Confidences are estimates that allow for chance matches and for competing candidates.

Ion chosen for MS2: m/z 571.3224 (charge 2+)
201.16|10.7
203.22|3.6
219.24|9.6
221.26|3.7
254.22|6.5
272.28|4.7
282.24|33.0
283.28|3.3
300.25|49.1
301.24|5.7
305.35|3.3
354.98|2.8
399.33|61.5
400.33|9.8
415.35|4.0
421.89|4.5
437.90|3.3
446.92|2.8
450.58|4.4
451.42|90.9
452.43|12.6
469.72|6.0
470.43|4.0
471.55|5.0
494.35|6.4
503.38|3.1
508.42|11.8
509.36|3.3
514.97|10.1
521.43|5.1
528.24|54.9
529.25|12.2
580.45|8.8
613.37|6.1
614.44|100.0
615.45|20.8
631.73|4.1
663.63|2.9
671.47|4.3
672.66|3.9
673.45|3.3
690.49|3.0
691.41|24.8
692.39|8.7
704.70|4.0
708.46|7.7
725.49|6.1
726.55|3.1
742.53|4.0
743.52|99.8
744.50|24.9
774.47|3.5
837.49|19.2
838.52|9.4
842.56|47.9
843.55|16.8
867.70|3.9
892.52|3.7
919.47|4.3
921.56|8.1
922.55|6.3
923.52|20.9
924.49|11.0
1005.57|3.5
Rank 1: (ac)-ASVVEYK(itraq8) [99%]
Monoisotopic mass: 1140.6333 Da; Precursor error: -2.7 ppm; Explained intensity: 74%; Bonds covered: 6 of 6; Observed mass: 1140.630 Da; Residues whose order the peaks leave open: none
Annotation:
614.44	y2
743.52	y3
451.42	y1
399.33	b4
528.24	b5
300.25	b3
842.56	y4
282.24	b3-H2O
744.50	y3 isotope
691.41	b6
615.45	y2 isotope
843.55	y4 isotope
452.43	y1 isotope
529.25	b5 isotope
201.16	b2
514.97	y6++
400.33	b4 isotope
692.39	b6 isotope
725.49	y3-H2O
272.28	a3
421.89	y4++

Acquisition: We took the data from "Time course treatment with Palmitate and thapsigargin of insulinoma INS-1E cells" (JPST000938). Organism of origin: Rattus rattus. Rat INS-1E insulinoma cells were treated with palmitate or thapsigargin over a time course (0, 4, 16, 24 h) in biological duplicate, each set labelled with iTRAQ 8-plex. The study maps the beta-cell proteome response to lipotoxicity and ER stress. Recorded for this sample: material: INS-1E insulinoma cells; strain: INS-1E. Enzyme: trypsin. MS2 spectra: CID, acquired on LTQ Orbitrap Velos. Expect fragment mass errors of up to 0.5 m/z.